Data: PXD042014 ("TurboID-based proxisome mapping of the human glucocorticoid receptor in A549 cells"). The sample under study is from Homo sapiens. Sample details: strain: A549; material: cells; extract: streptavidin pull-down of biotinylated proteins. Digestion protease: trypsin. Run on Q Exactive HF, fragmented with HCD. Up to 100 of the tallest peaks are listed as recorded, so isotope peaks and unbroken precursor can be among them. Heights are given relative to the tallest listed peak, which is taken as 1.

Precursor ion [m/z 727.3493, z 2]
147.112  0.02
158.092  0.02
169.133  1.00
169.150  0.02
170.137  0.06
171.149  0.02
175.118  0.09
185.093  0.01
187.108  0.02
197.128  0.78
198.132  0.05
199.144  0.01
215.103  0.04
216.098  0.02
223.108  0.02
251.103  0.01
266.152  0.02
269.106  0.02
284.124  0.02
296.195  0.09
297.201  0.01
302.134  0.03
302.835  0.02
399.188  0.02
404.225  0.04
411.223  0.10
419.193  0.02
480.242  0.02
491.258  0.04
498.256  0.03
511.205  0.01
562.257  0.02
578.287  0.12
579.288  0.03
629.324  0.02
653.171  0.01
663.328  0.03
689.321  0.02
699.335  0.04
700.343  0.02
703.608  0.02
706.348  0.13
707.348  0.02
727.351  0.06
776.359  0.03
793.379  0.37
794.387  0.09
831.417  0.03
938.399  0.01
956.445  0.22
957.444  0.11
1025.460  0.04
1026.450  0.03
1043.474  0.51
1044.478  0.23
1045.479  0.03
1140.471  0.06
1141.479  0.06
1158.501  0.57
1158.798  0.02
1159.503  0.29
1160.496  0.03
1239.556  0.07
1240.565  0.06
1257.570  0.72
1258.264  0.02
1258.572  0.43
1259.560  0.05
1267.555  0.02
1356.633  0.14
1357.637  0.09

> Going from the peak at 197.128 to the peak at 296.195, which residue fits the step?
Peak-to-peak difference 99.067; matches valine (V), residue mass 99.068.

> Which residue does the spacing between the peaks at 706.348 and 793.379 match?
It works out to 87.031, which fits serine (S) (residue mass 87.032).

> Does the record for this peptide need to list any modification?
No.

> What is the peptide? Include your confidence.
PVVDSYSQSSGTAR
Estimated confidence: 99%

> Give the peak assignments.
175.118 = y1; 404.225 = y4; 491.258 = y5; 578.287 = y6; 706.348 = y7; 793.379 = y8; 956.445 = y9; 1043.474 = y10; 1158.501 = y11; 1257.570 = y12; 1356.633 = y13; 197.128 = b2; 296.195 = b3; 411.223 = b4; 498.256 = b5; 158.092 = y1-17; 689.321 = y7-17; 776.359 = y8-17; 1025.460 = y10-18; 1026.450 = y10-17; 1239.556 = y12-18; 480.242 = b5-18; 169.133 = a2; 727.351 = prec^2+; 171.149 = VV-28 internal; 187.108 = VD-28 internal; 199.144 = VV internal; 215.103 = VD internal; 216.098 = SQ internal; 223.108 = SY-28 internal; 251.103 = SY internal; 284.124 = VDS-18 internal; 302.134 = VDS internal; 170.137 = a2 M+1; 198.132 = b2 M+1; 297.201 = b3 M+1; 579.288 = y6 M+1; 707.348 = y7 M+1; 794.387 = y8 M+1; 957.444 = y9 M+1; 1044.478 = y10 M+1; 1045.479 = y10 M+2; 1159.503 = y11 M+1; 1160.496 = y11 M+2; 1240.565 = y12-18 M+1; 1258.572 = y12 M+1; 1357.637 = y13 M+1

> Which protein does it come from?
Histone-lysine N-methyltransferase 2C (KMT2C, Q8NEZ4), residues 2140 to 2153.

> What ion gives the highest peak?
m/z 169.133 is a2: the first 2 residues (PV), charge 1+, minus CO.